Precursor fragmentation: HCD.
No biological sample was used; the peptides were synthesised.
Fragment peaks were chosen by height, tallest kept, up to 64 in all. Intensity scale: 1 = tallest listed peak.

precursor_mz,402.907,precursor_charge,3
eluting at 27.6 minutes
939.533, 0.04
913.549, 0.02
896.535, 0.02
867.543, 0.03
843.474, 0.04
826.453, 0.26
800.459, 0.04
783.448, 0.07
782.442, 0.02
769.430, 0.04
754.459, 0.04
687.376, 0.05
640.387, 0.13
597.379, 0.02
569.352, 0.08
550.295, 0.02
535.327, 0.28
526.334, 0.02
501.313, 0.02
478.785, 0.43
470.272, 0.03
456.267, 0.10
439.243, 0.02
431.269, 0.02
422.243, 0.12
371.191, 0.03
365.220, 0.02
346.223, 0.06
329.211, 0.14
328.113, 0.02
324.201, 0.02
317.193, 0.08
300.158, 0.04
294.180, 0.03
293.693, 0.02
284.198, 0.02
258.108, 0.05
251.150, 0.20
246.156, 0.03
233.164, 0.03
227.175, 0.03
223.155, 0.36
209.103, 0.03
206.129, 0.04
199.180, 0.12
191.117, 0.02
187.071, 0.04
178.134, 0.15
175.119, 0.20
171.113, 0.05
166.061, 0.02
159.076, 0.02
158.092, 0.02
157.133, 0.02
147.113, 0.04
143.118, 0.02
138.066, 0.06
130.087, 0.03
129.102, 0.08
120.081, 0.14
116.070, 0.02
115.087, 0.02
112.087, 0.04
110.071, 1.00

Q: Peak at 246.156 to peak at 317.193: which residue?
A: The peaks are 71.037 apart, matching alanine (A) with residue mass 71.037.

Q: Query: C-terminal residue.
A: Arginine, i.e. R.

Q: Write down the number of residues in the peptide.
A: Length: 11 residues.

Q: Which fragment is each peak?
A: {"110.071": "H immonium", "478.785": "y9++", "223.155": "a2", "535.327": "y10++", "826.453": "y8-NH3", "251.150": "b2", "175.119": "y1", "329.211": "y6++", "640.387": "y6-NH3", "199.180": "internal-LL-CO", "422.243": "y8++", "456.267": "y4-NH3", "317.193": "y3", "569.352": "y5-NH3", "346.223": "b3-H2O", "258.108": "internal-GEA", "171.113": "internal-LG", "112.087": "R-NH3 immonium", "300.158": "internal-LGE", "769.430": "y7-NH3", "187.071": "internal-GE", "939.533": "y9-NH3", "843.474": "y8", "227.175": "internal-LL", "246.156": "y2", "371.191": "internal-LGEA", "470.272": "y9-NH3++", "158.092": "y1-NH3", "550.295": "b5", "143.118": "internal-LG-CO", "284.198": "internal-LLG", "159.076": "internal-GE-CO", "293.693": "y5++"}

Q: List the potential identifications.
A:
#1 HLLGEALRAAR: 0.99